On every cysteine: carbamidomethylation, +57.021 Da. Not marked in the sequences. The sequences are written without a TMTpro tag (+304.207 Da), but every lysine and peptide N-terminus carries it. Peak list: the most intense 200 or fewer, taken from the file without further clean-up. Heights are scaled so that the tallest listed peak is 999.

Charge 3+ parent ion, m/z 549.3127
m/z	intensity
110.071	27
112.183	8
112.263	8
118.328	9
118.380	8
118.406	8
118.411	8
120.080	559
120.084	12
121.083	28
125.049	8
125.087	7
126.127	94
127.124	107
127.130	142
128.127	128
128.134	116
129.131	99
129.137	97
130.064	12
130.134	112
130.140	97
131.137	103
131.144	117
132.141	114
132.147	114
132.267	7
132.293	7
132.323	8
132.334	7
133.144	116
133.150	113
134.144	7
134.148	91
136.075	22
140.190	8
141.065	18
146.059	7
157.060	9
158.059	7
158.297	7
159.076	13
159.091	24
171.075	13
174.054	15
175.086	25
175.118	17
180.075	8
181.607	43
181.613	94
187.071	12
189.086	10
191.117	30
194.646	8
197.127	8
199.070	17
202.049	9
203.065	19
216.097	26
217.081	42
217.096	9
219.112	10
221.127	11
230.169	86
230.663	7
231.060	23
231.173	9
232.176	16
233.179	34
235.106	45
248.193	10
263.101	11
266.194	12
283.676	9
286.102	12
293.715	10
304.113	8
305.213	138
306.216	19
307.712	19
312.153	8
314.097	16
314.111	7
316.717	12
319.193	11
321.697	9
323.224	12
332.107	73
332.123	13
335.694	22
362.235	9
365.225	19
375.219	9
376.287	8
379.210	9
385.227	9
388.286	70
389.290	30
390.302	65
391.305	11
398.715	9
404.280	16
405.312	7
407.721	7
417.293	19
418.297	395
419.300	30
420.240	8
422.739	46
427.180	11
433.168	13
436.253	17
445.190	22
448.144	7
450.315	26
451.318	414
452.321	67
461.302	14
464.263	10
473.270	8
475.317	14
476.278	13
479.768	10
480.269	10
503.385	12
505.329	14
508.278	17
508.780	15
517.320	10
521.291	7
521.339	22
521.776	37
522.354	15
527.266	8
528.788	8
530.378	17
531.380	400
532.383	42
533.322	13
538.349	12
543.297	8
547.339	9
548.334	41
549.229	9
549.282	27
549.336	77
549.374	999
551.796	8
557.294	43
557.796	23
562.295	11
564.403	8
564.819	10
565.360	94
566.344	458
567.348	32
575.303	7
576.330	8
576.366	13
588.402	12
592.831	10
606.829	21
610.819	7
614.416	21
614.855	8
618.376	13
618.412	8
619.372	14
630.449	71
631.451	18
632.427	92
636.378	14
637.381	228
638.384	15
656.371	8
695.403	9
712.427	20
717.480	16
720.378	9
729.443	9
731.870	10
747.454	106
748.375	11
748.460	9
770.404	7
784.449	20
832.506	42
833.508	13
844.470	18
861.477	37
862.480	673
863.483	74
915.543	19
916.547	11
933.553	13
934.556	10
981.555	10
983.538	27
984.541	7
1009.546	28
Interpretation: ILTDDFADK
Chance of being right: 99%
Elemental formula: C62[13C]14H122N12[15N]4O23
Backbone bonds with an ion: 8 of 8
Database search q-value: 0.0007
Protein match: Histone-lysine N-methyltransferase SETDB1 (SETDB1, Q15047)
Protein's organism: Homo sapiens
Stretches of unproven order: none
Fragment annotation: 862.480 = b5+, 120.080 = Imm-F, 566.344 = y2+, 451.318 = y1+, 531.380 = b2+, 418.297 = b1+, 637.381 = y3+, 127.130 = reporter, 305.213 = intact tag, 128.127 = reporter, 131.144 = reporter, 133.144 = reporter, 128.134 = reporter, 132.147 = reporter, 132.141 = reporter, 133.150 = reporter, 130.134 = reporter, 127.124 = reporter, 747.454 = b4+, 131.137 = reporter, 129.131 = reporter, 129.137 = reporter, 130.140 = reporter, 126.127 = reporter, 632.427 = b3+, 134.148 = reporter, 863.483 = b5+ M+1, 332.107 = internal-TDD, 452.321 = y1+ M+1, 390.302 = a1+, 235.106 = internal-DF-CO, 532.383 = b2+ M+1, 217.081 = internal-TD, 548.334 = y2-H2O+, 567.348 = y2+ M+1, 191.117 = internal-FA-CO, 419.300 = b1+ M+1, 121.083 = Imm-F M+1, 1009.546 = b6+, 231.060 = internal-DD, 445.190 = internal-LTDD, 614.416 = b3-H2O+, 784.449 = y4+, 203.065 = internal-DD-CO, 306.216 = intact tag M+1, 844.470 = b5-H2O+, 199.070 = internal-TD-H2O, 314.097 = internal-TDD-H2O, 638.384 = y3+ M+1, 619.372 = y3-H2O+, 159.076 = internal-AD-CO, 187.071 = internal-AD, 503.385 = a2+, 391.305 = a1+ M+1, 263.101 = internal-DF, 319.193 = y3++, 219.112 = internal-FA, 981.555 = a6+, 189.086 = internal-TD-CO, 283.676 = y2++, 729.443 = b4-H2O+, 748.460 = b4+ M+1, 134.144 = reporter

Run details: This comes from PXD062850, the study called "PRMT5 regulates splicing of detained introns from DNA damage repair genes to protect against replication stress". Organism(s): Homo sapiens. The study asks why Merkel cell carcinoma cells are sensitive to PRMT5 inhibition. Cells were treated with a PRMT5 inhibitor for 4, 8 or 12 days and profiled by multiplexed TMT proteomics, alongside CRISPR screening and transcriptome analysis of detained intron splicing. The sample: material: Merkel cell carcinoma cells. The proteins underwent trypsin digestion. The instrument was Orbitrap Eclipse, and the fragmentation method was HCD.